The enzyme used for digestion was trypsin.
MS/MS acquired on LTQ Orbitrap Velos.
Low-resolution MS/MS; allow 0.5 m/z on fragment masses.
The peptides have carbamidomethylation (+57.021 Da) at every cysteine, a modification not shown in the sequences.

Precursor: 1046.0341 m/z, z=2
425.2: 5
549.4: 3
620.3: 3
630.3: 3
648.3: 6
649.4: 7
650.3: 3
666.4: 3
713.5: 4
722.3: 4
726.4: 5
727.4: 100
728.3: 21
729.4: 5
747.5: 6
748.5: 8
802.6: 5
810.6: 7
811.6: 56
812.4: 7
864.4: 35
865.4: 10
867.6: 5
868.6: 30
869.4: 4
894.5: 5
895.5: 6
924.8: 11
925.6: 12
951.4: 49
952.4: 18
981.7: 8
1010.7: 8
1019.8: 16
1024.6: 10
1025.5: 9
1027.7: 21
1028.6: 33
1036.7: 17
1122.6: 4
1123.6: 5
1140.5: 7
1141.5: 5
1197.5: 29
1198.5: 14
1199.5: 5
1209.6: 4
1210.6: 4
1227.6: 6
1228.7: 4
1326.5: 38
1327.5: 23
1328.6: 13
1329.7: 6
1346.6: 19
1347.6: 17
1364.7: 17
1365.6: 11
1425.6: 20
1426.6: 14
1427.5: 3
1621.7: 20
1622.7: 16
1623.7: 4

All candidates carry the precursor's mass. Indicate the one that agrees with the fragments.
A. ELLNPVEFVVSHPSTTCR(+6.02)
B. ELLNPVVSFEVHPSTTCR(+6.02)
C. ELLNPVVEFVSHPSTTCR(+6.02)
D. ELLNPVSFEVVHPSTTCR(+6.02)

The answer is C.

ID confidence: 99%
Explained peaks: 425.2 -> y(3)-NH3; 630.3 -> y(5); 648.3 -> b(6)-H2O; 649.4 -> b(6)-NH3; 650.3 -> b(6)-NH3 M+1; 666.4 -> b(6); 713.5 -> y(12)²⁺; 727.4 -> y(6); 728.3 -> y(6) M+1; 747.5 -> b(7)-H2O; 748.5 -> b(7)-NH3; 811.6 -> y(14)²⁺; 864.4 -> y(7); 865.4 -> y(7) M+1; 868.6 -> y(15)²⁺; 894.5 -> b(8); 924.8 -> y(16)²⁺; 951.4 -> y(8); 952.4 -> y(8) M+1; 981.7 -> y(17)²⁺; 1122.6 -> b(10)-H2O; 1123.6 -> b(10)-NH3; 1140.5 -> b(10); 1141.5 -> b(10) M+1; 1197.5 -> y(10); 1198.5 -> y(10) M+1; 1209.6 -> b(11)-H2O; 1227.6 -> b(11); 1228.7 -> b(11) M+1; 1326.5 -> y(11); 1327.5 -> y(11) M+1; 1346.6 -> b(12)-H2O; 1364.7 -> b(12); 1365.6 -> b(12) M+1; 1425.6 -> y(12); 1426.6 -> y(12) M+1; 1621.7 -> y(14); 1622.7 -> y(14) M+1